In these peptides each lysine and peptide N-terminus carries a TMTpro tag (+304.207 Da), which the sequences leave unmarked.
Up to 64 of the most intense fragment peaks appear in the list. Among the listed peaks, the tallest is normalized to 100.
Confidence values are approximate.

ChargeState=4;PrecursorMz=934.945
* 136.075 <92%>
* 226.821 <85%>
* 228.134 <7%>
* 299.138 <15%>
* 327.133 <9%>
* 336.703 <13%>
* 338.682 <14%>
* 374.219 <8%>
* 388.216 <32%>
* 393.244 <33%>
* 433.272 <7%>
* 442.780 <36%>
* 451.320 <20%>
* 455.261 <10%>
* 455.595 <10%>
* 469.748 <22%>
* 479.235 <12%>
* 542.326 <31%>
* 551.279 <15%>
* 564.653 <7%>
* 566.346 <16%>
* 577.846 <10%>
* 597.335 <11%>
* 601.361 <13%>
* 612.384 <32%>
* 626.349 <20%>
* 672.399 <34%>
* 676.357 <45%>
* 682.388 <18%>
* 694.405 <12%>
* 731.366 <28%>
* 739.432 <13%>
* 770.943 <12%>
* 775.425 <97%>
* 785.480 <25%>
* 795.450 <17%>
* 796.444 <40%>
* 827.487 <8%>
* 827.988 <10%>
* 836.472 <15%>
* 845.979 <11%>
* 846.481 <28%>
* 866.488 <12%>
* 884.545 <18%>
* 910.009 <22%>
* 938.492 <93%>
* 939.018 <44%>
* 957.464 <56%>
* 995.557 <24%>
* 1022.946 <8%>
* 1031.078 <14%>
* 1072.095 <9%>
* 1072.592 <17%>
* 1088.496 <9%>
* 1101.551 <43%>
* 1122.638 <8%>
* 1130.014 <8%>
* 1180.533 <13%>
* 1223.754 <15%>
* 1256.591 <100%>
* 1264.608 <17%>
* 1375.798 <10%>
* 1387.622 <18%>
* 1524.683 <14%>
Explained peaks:
- y7, 731.366
- y9, 957.464
- y9(2+), 479.235
- y10, 1088.496
- y12, 1256.591
- y13, 1387.622
- y14, 1524.683
- y18(2+), 1022.946
- y20(2+), 1130.014
- y21(2+), 1180.533
- b1, 433.272
- b3, 676.357
- b4, 775.425
- b5, 938.492
- b6, 1101.551
- b7, 1264.608
- internal-LN, 228.134
- internal-YY-CO, 299.138
- internal-YY, 327.133
- Y immonium, 136.075
Putative IDs:
1. QENVYYYITTLNENYHMPAMPEGAEEGIR | very high
Modified residues: only the fixed ones
Formula: C159[13C]7H247N39[15N]2O53S2
Share of listed intensity explained: 44%
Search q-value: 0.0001
Neutral mass: 3735.751 Da
Residues the ladder does not order: E2-N3, T10-L11, N12-Y15, P18-A19, P21-E22, G23-R29

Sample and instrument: Cleaved with trypsin. These spectra were measured on Orbitrap Fusion Lumos.